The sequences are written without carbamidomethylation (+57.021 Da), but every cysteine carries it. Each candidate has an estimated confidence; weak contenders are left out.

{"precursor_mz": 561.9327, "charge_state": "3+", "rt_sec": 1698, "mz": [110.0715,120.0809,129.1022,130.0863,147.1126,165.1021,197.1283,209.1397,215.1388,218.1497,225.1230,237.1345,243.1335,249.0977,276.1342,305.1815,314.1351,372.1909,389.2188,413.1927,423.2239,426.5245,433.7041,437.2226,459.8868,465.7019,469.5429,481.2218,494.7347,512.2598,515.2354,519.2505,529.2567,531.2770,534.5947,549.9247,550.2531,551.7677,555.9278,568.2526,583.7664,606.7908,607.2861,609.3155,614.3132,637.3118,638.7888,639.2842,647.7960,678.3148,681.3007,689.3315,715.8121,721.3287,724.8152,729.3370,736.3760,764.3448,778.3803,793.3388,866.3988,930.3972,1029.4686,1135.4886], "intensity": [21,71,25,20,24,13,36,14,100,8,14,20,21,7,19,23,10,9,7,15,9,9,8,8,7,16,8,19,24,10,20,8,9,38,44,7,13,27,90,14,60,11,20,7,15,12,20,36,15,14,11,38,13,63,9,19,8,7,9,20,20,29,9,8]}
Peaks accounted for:
y1	147.1126
y2	218.1497
y3	305.1815
y5	531.2770
y6	678.3148
y7	793.3388
y8	930.3972
y8++	465.7019
y9	1029.4686
y9++	515.2354
y10++	583.7664
y11++	647.7960
y12++	721.3287
y12+++	481.2218
b2	243.1335
y1-H2O	129.1022
y1-NH3	130.0863
y6-CH4SO	614.3132
y7-CH4SO	729.3370
y8-CH4SO	866.3988
y8-CH4SO++	433.7041
y10-CH4SO++	551.7677
y11-H2O++	638.7888
y11-NH3++	639.2842
y12-CH4SO++	689.3315
b2-H2O	225.1230
b3-H2O	372.1909
b5-H2O	637.3118
b6-H2O	736.3760
b7-H2O++	437.2226
b8-H2O++	494.7347
b9-H2O	1135.4886
b9-H2O++	568.2526
b11-H2O++	681.3007
b12-H2O++	724.8152
a2	215.1388
precursor-H2O+++	555.9278
internal HV-CO	209.1397
internal HV	237.1345
internal FQ	276.1342
internal PES	314.1351
internal LFQ	389.2188
internal FQH	413.1927
internal FQHV	512.2598
imm. H	110.0715
imm. F	120.0809
Peptide call: ELFQHVHDM(ox)PESAK (99%)
Precursor error: +2.4 ppm
Matched intensity: 82%
Cleavages seen: 11 of 13
Neutral mass: 1682.776 Da
Order not shown by the fragments: E1-L2, P10-E11

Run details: The sample derives from Homo sapiens. The protease here was trypsin. Fragmentation | HCD.